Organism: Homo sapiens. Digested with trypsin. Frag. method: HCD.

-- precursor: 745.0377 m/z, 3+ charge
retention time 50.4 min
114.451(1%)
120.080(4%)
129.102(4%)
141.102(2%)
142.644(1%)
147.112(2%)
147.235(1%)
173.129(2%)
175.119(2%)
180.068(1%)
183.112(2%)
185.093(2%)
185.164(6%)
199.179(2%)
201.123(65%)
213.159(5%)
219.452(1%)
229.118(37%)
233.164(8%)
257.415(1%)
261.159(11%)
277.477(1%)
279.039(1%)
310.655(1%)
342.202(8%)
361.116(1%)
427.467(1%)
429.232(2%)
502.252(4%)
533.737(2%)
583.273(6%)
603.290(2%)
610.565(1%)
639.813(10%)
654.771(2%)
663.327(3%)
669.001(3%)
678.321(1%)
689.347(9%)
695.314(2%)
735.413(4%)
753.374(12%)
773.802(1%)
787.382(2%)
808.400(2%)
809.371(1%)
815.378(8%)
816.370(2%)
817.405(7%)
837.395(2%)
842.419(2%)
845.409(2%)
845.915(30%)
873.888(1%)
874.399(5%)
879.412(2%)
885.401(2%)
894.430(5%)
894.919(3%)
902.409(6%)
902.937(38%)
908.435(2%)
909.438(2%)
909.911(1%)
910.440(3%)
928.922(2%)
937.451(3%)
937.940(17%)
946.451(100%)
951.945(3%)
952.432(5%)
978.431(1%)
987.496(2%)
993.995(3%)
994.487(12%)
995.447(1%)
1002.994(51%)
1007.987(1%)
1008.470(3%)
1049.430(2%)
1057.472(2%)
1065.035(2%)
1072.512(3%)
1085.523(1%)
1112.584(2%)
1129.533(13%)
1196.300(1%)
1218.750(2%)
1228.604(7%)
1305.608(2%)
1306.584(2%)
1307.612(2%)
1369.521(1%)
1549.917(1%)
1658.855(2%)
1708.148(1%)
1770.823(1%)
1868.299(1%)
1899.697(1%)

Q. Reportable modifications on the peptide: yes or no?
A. Yes, this peptide has carbamidomethylation on C12.

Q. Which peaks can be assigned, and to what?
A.
175.119: y1
533.737: y9(2+)
583.273: y10(2+)
639.813: y11(2+)
689.347: y12(2+)
753.374: y13(2+)
817.405: y14(2+)
845.915: y15(2+)
902.937: y16(2+)
946.451: y17(2+)
1002.994: y18(2+)
669.001: y18(3+)
229.118: b2
342.202: b3
429.232: b4
1049.430: y9-NH3
808.400: y14-H2O(2+)
837.395: y15-NH3(2+)
894.430: y16-NH3(2+)
937.451: y17-H2O(2+)
937.940: y17-NH3(2+)
993.995: y18-H2O(2+)
994.487: y18-NH3(2+)
201.123: a2
185.164: int VL-CO
213.159: int VL

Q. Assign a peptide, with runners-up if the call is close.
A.
1. DILSNGQQVLVC(cam)SQEGSSRR, near certain